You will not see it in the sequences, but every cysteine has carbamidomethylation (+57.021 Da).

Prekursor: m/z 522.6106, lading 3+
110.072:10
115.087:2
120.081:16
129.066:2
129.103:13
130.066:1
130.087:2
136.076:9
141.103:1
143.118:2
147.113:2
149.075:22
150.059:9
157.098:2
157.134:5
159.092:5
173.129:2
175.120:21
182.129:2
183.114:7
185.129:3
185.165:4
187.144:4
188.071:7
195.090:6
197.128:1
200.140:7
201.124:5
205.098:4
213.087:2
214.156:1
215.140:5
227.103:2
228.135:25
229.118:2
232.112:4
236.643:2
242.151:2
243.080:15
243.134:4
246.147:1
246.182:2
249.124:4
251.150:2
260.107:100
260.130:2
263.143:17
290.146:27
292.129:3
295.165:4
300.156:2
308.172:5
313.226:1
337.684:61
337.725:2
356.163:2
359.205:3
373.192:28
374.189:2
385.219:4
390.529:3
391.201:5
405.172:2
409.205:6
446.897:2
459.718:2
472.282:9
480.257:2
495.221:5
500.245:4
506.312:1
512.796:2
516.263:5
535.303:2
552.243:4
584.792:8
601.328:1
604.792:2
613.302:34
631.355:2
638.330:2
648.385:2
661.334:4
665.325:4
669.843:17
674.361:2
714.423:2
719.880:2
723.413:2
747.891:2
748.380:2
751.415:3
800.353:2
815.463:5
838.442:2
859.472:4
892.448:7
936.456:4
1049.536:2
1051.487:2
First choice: AGVLGHLEDLRDDR
Probability: 99%
Mods: none
Molecular formula: C65H108N22O23
Theoretical neutral mass: 1564.7958 Da
Mass error: +9.1 ppm
Matched intensity: 38%
Backbone bonds with an ion: 11 of 13
Protein match: Myosin motor domain-containing protein (NEMVEDRAFT_v1g60683, A7RUF8)
Protein's organism: Nematostella vectensis
Residues the ladder does not order: E8-D9, L10-R11
Matched peaks:
337.684 → y5++
613.302 → y10++
290.146 → y2
228.135 → b3
175.120 → y1
669.843 → y11++
110.072 → immonium H
584.792 → y9++
892.448 → b9
200.140 → a3
308.172 → int(LGH)
516.263 → y8++
495.221 → int(HLED)
385.219 → int(DLR)
500.245 → int(DLRD)
661.334 → y11-NH3++
604.792 → y10-NH3++
446.897 → y11+++
747.891 → y13++
459.718 → y7++
648.385 → b7
129.066 → b2
405.172 → y3
535.303 → b6
674.361 → y5

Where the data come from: The sample was obtained from Nematostella vectensis. The study asks how abiotic stress affects venom (toxin) production in the sea anemone Nematostella vectensis from populations along a latitudinal cline. For proteomics, female polyps from a Massachusetts and a North Carolina population were exposed to a combined stress (heat, salinity, UV) or kept at control conditions, and their proteomes were compared by label-free quantification, with control and stress samples run in pairs and technical triplicates. Recorded for this sample: material: whole polyps (3 females pooled); strain: North Carolina population; treatment: control (20 °C, normal conditions). The protease here was trypsin. Tandem mass spectra were obtained on Q Exactive by means of HCD fragmentation.